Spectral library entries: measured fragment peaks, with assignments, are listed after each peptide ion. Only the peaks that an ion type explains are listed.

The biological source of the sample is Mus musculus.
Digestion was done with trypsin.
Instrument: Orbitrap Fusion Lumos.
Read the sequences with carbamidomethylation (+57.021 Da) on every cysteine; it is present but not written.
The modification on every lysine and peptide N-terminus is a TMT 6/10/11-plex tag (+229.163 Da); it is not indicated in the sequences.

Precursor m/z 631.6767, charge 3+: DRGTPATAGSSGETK
230.170;100% "whole tag",376.276;65% "y1",464.757;37% "b7++"
477.324;47% "y2",500.274;22% "b8++",572.303;20% "b10++"
642.339;19% "b4-NH3",663.388;28% "y4",810.427;19% "b6-NH3"
827.460;21% "b6",894.470;24% "y7",965.517;21% "y8"
Match probability: 99%

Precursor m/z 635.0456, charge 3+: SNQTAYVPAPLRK
136.076;47% "immonium Y",141.102;6% "internal PA-CO",169.097;7% "internal PA"
230.171;100% "whole tag",289.208;6% "a1",317.203;14% "b1"
363.248;20% "y4-NH3++",371.761;8% "y4++",376.277;33% "y1"
431.246;12% "b2",455.806;27% "y6++",505.341;8% "y7++"
515.352;10% "y2-NH3",531.311;8% "a3",559.305;20% "b3"
628.436;8% "y3-NH3",629.372;8% "p-NH3+++",632.358;6% "a4"
642.342;9% "b4-H2O",660.353;24% "b4",672.915;6% "y10++"
703.396;7% "a5",713.380;6% "b5-H2O",725.489;43% "y4-NH3"
731.391;76% "b5",742.516;10% "y4",793.967;5% "y12++"
796.526;10% "y5-NH3",813.553;6% "y5",866.459;13% "a6"
893.579;37% "y6-NH3",894.454;61% "b6",910.606;90% "y6"
993.522;24% "b7",1009.674;17% "y7",1172.737;15% "y8"
1243.775;14% "y9",1344.823;7% "y10"
Match probability: 99%

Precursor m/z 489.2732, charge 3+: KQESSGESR
158.093;28% "y1-NH3",175.119;50% "y1",230.171;100% "whole tag"
245.125;15% "y2-NH3",262.151;63% "y2",294.218;8% "b1++"
358.247;6% "b2++",422.769;20% "b3++",509.801;7% "b5++"
538.312;13% "b6++",602.833;22% "b7++",622.280;17% "y6"
879.379;8% "y8"
Match probability: 99%

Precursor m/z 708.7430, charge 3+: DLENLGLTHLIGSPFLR
120.081;26% "immonium F",158.092;7% "y1-NH3",171.113;7% "internal LG"
175.119;42% "y1",211.119;10% "internal TH-CO",217.133;9% "internal PF-CO"
223.156;16% "internal HL-CO",230.170;46% "whole tag",239.114;13% "internal TH"
245.129;15% "internal PF",251.151;14% "internal HL",271.176;11% "y2-NH3"
345.197;21% "b1",352.199;13% "internal LTH",358.213;12% "internal PFL"
389.183;5% "internal GSPF",458.282;24% "b2",515.299;22% "y4-NH3"
520.308;7% "y9++",532.324;12% "y4",587.324;32% "b3"
611.836;14% "b9++",619.356;7% "y5",673.371;6% "a4"
676.379;52% "y6",701.367;100% "b4",786.457;14% "a5"
789.463;95% "y7",814.451;35% "b5",854.444;8% "b6-NH3"
871.473;90% "b6",902.546;68% "y8",956.562;16% "a7"
984.556;30% "b7",1039.606;21% "y9",1067.592;28% "b8-H2O"
1085.603;31% "b8",1140.653;12% "y10",1310.762;7% "y12"
Match probability: 99%